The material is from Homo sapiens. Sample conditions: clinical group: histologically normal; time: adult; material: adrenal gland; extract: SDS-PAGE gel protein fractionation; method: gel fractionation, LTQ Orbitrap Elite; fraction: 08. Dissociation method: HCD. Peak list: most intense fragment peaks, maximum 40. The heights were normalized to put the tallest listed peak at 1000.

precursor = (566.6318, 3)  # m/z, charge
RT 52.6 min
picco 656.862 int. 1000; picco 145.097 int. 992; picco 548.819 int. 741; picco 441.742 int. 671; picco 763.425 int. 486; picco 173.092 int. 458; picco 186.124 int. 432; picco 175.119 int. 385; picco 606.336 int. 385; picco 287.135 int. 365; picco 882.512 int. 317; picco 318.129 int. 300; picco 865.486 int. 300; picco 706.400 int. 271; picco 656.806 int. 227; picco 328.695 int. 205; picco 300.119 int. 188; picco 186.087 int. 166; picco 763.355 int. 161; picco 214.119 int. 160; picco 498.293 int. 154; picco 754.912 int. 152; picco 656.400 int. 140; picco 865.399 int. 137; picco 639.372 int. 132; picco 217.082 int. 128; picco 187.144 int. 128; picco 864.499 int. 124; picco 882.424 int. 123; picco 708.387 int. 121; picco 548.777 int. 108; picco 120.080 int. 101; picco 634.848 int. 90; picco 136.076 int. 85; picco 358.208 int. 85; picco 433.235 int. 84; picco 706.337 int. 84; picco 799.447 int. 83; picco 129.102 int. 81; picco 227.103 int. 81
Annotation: 145.10 -> a2; 173.09 -> b2; 175.12 -> y1; 287.14 -> b3; 300.12 -> internal-TDT-H2O; 318.13 -> internal-TDT; 328.70 -> y5++; 441.74 -> y7++
Call: TANVTDTIPEPLRDR
ID confidence: 0.99
Next best: nothing close
Mods: none
Mass error: -0.5 ppm
Cleavages seen: 5 of 14
Order not shown by the fragments: T1-A2, V4-I8, P9-E10, P11-D14